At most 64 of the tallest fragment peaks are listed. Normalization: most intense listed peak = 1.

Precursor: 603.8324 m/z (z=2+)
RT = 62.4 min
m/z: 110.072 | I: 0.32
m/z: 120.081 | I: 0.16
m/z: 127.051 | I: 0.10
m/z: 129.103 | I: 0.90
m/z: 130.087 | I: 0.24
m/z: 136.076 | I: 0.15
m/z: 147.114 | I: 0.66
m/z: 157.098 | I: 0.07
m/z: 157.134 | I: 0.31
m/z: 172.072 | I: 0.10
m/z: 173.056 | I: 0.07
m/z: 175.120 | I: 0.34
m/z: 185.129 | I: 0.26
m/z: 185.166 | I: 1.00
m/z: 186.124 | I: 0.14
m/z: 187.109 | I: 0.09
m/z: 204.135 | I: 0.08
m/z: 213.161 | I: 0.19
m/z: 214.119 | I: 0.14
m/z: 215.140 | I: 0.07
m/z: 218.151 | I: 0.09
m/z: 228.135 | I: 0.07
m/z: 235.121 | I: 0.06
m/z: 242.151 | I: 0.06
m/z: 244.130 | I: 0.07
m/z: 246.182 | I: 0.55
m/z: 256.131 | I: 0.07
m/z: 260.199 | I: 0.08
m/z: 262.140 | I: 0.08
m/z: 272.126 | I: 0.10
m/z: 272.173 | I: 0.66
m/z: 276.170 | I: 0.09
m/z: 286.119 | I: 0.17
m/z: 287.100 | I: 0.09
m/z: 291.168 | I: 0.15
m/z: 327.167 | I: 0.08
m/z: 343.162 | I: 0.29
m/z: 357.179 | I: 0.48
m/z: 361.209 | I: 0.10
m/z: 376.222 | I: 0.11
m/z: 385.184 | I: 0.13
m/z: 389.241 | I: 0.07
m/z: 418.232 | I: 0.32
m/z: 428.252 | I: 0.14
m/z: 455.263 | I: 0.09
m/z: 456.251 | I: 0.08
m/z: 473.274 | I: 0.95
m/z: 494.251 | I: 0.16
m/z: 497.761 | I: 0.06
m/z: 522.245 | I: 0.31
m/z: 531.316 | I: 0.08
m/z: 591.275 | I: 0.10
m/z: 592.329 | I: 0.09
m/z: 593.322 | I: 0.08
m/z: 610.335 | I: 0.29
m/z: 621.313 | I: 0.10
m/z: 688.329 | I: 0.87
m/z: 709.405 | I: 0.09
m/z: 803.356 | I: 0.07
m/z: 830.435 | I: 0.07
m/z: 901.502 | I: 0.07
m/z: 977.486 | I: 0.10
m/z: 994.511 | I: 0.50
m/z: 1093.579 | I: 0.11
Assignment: IVGNNVHPGTAK, 99%
Modifications: none | Precursor error: -1.2 ppm | Explained intensity: 46% | Bonds covered: 8 of 11
Ions assigned: a2 at 185.166 | y5 at 473.274 | y1-H2O at 129.103 | y1 at 147.114 | y10 at 994.511 | H immonium at 110.072 | y6 at 610.335 | y1-NH3 at 130.087 | b2 at 213.161 | internal-GNN at 286.119 | internal-VGNN at 385.184 | y4 at 376.222 | y11 at 1093.579 | y10-NH3 at 977.486 | y7 at 709.405 | y6-H2O at 592.329 | y5-H2O at 455.263 | y2 at 218.151 | internal-PGTA at 327.167 | y5-NH3 at 456.251 | internal-PGT at 256.131 | y10^2+ at 497.761

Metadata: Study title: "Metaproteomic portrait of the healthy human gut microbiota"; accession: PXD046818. Experimental condition: organism: human gut metagenome; material: feces; clinical group: healthy. Digested with trypsin. The fragmentation method was HCD, and the measurements were made on orbitrap.